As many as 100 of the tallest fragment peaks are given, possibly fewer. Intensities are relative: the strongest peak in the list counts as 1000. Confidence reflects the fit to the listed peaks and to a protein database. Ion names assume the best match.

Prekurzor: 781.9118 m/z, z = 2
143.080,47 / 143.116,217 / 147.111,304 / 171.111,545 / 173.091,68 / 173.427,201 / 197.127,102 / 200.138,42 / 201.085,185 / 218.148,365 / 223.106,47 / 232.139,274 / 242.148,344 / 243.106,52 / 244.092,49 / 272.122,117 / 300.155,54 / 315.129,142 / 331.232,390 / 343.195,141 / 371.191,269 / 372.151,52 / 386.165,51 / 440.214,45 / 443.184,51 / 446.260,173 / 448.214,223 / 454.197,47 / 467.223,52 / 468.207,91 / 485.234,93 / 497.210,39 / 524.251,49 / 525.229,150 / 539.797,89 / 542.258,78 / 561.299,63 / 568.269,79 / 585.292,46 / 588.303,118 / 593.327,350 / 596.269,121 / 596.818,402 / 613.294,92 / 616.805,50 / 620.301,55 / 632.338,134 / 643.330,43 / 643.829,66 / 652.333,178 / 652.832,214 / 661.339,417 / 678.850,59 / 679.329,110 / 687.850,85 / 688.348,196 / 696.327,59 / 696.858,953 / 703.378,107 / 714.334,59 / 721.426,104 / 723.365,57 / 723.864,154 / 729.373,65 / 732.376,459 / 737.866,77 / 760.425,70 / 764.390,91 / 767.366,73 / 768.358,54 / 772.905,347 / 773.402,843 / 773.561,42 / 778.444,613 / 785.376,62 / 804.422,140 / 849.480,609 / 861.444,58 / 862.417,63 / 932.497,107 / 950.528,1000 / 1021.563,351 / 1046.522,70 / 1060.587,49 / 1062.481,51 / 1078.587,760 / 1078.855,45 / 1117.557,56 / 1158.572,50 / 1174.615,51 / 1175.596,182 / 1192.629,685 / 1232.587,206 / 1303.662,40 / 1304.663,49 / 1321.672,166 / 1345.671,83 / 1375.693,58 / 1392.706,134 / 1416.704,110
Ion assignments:
147.111 y1
218.148 y2
331.232 y3
446.260 y4
593.327 y5
721.426 y6
778.444 y7
849.480 y8
950.528 y9
1021.563 y10
1078.587 y11
539.797 y11^2+
1192.629 y12
596.818 y12^2+
1321.672 y13
661.339 y13^2+
1392.706 y14
696.858 y14^2+
732.376 y15^2+
171.111 b2
242.148 b3
371.191 b4
485.234 b5
542.258 b6
613.294 b7
714.334 b8
785.376 b9
1117.557 b12
1232.587 b13
1345.671 b14
1416.704 b15
200.138 y2-18
1174.615 y12-18
1175.596 y12-17
588.303 y12-17^2+
1303.662 y13-18
652.333 y13-18^2+
652.832 y13-17^2+
1375.693 y14-17
687.850 y14-18^2+
688.348 y14-17^2+
723.365 y15-18^2+
723.864 y15-17^2+
467.223 b5-18
468.207 b5-17
525.229 b6-17
596.269 b7-17
696.327 b8-18
767.366 b9-18
143.116 a2
343.195 a4
772.905 precursor-18^2+
773.402 precursor-17^2+
143.080 internal AA
173.091 internal AT
201.085 internal AE
243.106 internal NGA
244.092 internal EN
272.122 internal AAE
300.155 internal DLA
315.129 internal AEN
372.151 internal AENG
386.165 internal AAEN
448.214 internal GKFD
1304.663 y13-18 isotope
Peptide: VAAENGATAGKFDLAK 99%
Mods: none | Chemical formula: C68H111N19O23 | Precursor error: -0.6 ppm | Matched intensity: 85% | Bond coverage: 15 of 15 | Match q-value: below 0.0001 | Observed mass: 1561.809 Da | Residues whose order the peaks leave open: none

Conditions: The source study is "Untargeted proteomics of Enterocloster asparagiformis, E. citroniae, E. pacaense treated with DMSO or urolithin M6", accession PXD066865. The sample: material: cell lysate; treatment: vehicle (DMSO); time: 4 h. enzyme=trypsin. Measured on Orbitrap Fusion.